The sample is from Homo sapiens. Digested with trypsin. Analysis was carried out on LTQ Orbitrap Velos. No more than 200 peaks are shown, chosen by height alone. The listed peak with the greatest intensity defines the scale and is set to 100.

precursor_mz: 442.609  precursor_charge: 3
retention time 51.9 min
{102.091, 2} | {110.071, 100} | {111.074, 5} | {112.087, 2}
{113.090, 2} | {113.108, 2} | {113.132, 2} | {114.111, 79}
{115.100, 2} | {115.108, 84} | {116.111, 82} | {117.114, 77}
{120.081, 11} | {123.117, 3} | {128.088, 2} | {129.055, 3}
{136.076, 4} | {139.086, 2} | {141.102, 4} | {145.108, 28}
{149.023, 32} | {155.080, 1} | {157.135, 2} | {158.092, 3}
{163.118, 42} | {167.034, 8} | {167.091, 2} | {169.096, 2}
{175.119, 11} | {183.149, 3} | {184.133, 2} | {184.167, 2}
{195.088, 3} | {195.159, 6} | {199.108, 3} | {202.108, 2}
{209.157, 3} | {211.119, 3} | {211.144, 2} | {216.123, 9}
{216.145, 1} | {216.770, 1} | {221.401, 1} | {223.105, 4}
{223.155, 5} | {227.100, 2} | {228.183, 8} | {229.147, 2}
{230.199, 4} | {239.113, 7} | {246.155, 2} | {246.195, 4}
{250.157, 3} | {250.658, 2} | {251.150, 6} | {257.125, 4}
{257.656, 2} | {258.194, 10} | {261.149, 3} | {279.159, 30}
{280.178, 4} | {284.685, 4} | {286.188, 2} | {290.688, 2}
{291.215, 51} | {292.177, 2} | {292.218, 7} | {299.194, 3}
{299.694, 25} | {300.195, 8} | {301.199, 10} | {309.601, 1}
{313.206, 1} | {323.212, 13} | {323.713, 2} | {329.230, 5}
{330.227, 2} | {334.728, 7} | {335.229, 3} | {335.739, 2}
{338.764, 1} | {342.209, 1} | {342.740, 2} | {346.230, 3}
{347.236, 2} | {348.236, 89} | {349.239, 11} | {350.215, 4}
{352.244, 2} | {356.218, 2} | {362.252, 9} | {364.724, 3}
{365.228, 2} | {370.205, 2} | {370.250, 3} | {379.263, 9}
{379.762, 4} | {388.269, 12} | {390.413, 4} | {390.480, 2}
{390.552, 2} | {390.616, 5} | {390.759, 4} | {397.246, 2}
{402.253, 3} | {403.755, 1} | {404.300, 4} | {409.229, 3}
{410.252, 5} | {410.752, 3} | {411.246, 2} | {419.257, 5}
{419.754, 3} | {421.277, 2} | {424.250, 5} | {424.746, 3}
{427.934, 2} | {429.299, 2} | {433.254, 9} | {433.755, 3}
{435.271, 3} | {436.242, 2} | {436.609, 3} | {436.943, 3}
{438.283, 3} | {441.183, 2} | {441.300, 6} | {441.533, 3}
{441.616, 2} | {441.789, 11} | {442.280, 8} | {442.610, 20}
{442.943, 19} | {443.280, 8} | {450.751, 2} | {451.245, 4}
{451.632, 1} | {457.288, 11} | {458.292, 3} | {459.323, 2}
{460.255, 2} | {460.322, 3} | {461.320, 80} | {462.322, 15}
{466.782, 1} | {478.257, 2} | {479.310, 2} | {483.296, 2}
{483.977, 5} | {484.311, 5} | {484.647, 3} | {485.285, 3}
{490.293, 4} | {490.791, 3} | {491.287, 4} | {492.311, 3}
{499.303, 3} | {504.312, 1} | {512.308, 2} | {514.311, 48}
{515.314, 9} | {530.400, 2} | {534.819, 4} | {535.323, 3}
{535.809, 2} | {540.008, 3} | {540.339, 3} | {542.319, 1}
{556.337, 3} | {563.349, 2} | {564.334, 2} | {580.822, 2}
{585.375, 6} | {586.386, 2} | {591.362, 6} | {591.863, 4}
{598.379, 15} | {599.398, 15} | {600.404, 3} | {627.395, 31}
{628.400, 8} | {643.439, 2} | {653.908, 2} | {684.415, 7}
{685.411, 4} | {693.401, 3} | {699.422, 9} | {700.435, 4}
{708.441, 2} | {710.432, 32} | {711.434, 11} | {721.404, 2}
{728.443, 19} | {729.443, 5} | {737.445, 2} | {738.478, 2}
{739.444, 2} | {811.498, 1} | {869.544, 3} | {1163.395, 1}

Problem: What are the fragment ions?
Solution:
291.22 → y1 +K[+144.1021]
348.24 → y2 +G
461.32 → y3 +L
598.38 → y4 +H
299.69 → y4²⁺
699.42 → y5 +T
350.22 → y5²⁺
435.27 → y7²⁺ +GL
499.30 → y8²⁺ +Q
534.82 → y9²⁺ +A
258.19 → b1 +[+144.1021]-L
329.23 → b2 +A
457.29 → b3 +Q
514.31 → b4 +G
627.40 → b5 +L
728.44 → b6 +T
433.25 → b7²⁺ +H
330.23 → y2-H2O
490.29 → y8-H2O²⁺
710.43 → b6-H2O
424.25 → b7-H2O²⁺
230.20 → a1
429.30 → a3
599.40 → a5
436.61 → p-H2O³⁺
442.61 → p³⁺
211.12 → internal TH-CO
223.16 → internal HL-CO
239.11 → internal TH
251.15 → internal HL
257.13 → internal AQG
370.21 → internal AQGL
110.07 → immonium H
145.11 → tag ion
114.11 → tag reporter
115.11 → tag reporter
116.11 → tag reporter
117.11 → tag reporter
111.07 → immonium H isotope
292.22 → y1 isotope
300.20 → y4²⁺ isotope
349.24 → y2 isotope
424.75 → b7-H2O²⁺ isotope
433.76 → b7²⁺ isotope
436.94 → p-H2O³⁺ isotope
442.94 → p³⁺ isotope
443.28 → p³⁺ 2nd isotope
458.29 → b3 isotope
462.32 → y3 isotope
490.79 → y8-H2O²⁺ isotope
491.29 → y8-H2O²⁺ 2nd isotope
515.31 → b4 isotope
535.32 → y9²⁺ isotope
600.40 → a5 isotope
628.40 → b5 isotope
700.44 → y5 isotope
711.43 → b6-H2O isotope
729.44 → b6 isotope

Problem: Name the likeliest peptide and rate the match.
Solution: {"[+144.1021]-LAQGLTHLGK[+144.1021]": "high, 99%"}

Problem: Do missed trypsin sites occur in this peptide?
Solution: Zero.

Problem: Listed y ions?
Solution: y1, y2, y3, y4, y5, y7, y8 and y9.

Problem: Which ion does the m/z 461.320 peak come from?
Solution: The peak at m/z 461.320 belongs to y3, i.e. the last 3 residues (LGK), charge 1+.

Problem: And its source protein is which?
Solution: 26S proteasome non-ATPase regulatory subunit 2 (PSMD2, Q13200), residues 764 to 773.